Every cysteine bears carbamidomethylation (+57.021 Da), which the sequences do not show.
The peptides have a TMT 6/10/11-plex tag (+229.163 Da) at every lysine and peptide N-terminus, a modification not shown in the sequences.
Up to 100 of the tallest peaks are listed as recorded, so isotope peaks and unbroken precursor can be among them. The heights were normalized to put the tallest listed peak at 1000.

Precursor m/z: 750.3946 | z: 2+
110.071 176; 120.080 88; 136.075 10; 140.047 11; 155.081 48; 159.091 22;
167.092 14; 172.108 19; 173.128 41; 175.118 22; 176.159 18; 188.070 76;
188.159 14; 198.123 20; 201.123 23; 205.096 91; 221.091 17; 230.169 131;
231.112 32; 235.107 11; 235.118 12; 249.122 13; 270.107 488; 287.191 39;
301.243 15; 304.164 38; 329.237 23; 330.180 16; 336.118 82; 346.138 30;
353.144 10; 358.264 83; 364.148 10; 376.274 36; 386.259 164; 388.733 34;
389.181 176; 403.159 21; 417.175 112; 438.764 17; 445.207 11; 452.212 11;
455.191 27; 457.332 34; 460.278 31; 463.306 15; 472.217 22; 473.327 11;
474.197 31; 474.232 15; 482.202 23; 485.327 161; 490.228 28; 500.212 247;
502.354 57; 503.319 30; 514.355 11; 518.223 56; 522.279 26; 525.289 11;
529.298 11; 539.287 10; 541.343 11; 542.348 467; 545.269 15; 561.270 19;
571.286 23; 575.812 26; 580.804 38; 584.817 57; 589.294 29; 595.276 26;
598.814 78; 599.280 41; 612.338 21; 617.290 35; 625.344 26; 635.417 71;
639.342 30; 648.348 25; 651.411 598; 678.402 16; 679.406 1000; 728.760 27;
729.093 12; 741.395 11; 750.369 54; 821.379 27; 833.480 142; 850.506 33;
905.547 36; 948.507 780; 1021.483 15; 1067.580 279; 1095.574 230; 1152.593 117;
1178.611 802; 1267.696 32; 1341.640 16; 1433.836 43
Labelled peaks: 205.096 is y(1)+; 304.164 is y(2)+; 821.379 is y(7)+; 287.191 is b(1)+; 386.259 is b(2)+; 485.327 is b(3)+; 542.348 is b(4)+; 679.406 is b(5)+; 388.733 is b(6)++; 833.480 is b(7)+; 948.507 is b(8)+; 1095.574 is b(9)+; 598.814 is b(10)++; 648.348 is b(11)++; 539.287 is b(9)-H2O++; 1178.611 is b(10)-H2O+; 639.342 is b(11)-H2O++; 358.264 is a(2)+; 457.332 is a(3)+; 514.355 is a(4)+; 651.411 is a(5)+; 1067.580 is a(9)+; 741.395 is precursor-H2O++; 155.081 is int PG; 173.128 is int TV-CO; 201.123 is int TV; 231.112 is int FT-H2O; 235.118 is int HP; 249.122 is int FT; 270.107 is int PGD; 346.138 is int DFT-H2O; 364.148 is int DFT; 417.175 is int PGDF; 518.223 is int PGDFT; 617.290 is int PGDFTV; 110.071 is imm. H; 120.080 is imm. F; 159.091 is imm. W; 230.169 is tag ion
Possible peptides:
1. GVVGHPGDFTVW (very strong)
Modified residues: only the fixed ones
Chemical formula: C68[13C]4H103N16[15N]O18
Intensity explained: 76%
Bond coverage: 11 of 11
Protein match: Calponin-homology (CH) domain-containing protein (NEMVEDRAFT_v1g239614, A7RNL3)
Position in protein: 3000-3011
Measured neutral mass: 1498.775 Da
Specificity: one end was not made by the enzyme
Order not fixed by the main ion series: none

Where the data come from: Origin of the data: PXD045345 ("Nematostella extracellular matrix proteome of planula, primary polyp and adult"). The origin of the sample is Nematostella vectensis. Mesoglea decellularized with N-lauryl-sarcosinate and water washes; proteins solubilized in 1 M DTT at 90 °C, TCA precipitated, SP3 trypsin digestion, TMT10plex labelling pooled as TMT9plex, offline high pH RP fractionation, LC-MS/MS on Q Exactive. Conditions of this sample: material: decellularized mesoglea (extracellular matrix). Digested with trypsin. Spectra from Q Exactive.